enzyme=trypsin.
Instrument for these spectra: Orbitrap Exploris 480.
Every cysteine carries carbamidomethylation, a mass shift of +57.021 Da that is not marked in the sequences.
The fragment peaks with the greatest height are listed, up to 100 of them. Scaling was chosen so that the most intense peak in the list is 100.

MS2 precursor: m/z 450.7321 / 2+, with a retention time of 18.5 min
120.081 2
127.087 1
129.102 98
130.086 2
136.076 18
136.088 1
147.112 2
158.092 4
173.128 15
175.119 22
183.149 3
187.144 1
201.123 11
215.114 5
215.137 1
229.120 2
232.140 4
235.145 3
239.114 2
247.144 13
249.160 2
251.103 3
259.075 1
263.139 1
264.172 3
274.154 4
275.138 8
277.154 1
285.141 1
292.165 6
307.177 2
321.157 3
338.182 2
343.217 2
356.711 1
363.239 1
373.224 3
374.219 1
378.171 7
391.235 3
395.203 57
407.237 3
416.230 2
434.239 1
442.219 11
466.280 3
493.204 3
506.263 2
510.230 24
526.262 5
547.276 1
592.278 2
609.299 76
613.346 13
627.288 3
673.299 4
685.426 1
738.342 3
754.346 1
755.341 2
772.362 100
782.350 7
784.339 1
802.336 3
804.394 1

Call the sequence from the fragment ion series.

The precursor is at m/z 450.7321, its charge is 2+, and its neutral mass is 899.450 Da.

y-ion ladder, read starting at the C-terminus, from H2O plus a proton (19.018):
y1 175.119: +156.101 = R
y2 232.140: +57.021 = G
y3 395.203: +163.063 = Y
y4 510.230: +115.027 = D
y5 609.299: +99.069 = V
y6 772.362: +163.063 = Y
Subtract the last y ion from the whole peptide (MH+): 128.09 = K

In the b series, reading runs from the N-terminus and begins at a proton (1.007):
b2 292.165: +291.158 = a gap, perhaps K + Y
b3 391.235: +99.070 = V
b4 506.263: +115.028 = D
Whole peptide (MH+, less water) minus the last b ion: 376.18 = an unread stretch

Peptide: KYVDYGR | calculated mass: 899.450 Da.

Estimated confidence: 0.99
Identified fragments: [(772.362, "y6"), (609.299, "y5"), (395.203, "y3"), (510.230, "y4"), (175.119, "y1"), (136.076, "immonium Y"), (442.219, "p-NH3²⁺"), (275.138, "b2-NH3"), (292.165, "b2"), (215.114, "y2-NH3"), (274.154, "b2-H2O"), (158.092, "y1-NH3"), (232.140, "y2"), (264.172, "a2"), (235.145, "internal YV-CO"), (493.204, "y4-NH3"), (391.235, "b3"), (373.224, "b3-H2O"), (506.263, "b4"), (592.278, "y5-NH3"), (755.341, "y6-NH3"), (363.239, "a3"), (263.139, "internal YV"), (754.346, "y6-H2O")]